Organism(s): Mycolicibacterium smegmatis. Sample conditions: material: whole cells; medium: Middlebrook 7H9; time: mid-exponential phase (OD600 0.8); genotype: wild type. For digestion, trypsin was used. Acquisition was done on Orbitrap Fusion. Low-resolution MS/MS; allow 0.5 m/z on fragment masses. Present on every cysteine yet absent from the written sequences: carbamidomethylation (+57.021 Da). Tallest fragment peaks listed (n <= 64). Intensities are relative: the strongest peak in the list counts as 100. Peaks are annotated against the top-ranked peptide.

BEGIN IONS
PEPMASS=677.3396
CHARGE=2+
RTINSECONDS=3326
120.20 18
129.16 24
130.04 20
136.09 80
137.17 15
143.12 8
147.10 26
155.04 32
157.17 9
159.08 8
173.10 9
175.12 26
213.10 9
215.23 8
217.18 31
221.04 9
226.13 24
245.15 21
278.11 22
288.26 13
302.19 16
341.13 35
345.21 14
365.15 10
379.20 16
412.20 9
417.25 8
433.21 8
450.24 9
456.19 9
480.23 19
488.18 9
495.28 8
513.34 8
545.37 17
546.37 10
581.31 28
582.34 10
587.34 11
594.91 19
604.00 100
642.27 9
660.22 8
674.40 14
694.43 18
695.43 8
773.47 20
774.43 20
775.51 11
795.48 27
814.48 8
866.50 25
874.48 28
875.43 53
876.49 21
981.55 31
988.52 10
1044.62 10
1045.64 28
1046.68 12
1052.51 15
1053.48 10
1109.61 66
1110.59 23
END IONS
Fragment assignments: 147.10 (y1) | 278.11 (y2) | 379.20 (y3) | 480.23 (y4) | 581.31 (y5) | 694.43 (y6) | 795.48 (y7) | 866.50 (y8) | 981.55 (y9) | 1052.51 (y10) | 1109.61 (y11) | 604.00 (y12^2+) | 245.15 (b2) | 302.19 (b3) | 488.18 (b5) | 660.22 (b7) | 773.47 (b8) | 874.48 (b9) | 129.16 (y1-H2O) | 642.27 (b7-H2O) | 217.18 (a2) | 345.21 (a4) | 582.34 (y5 isotope) | 695.43 (y6 isotope) | 1053.48 (y10 isotope) | 1110.59 (y11 isotope)
Leading candidate: FPGADATLTTTMK
Est. probability: 99%
Modified residues: none | Theoretical neutral mass: 1352.6646 Da | Explained intensity: 50% | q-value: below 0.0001 | Source protein: Carbamoyl phosphate synthase large chain (carB, A0QWS5) | Position in protein: 371-383 | Protein's organism: Mycolicibacterium smegmatis | Observed mass: 1352.665 Da | Order not shown by the fragments: none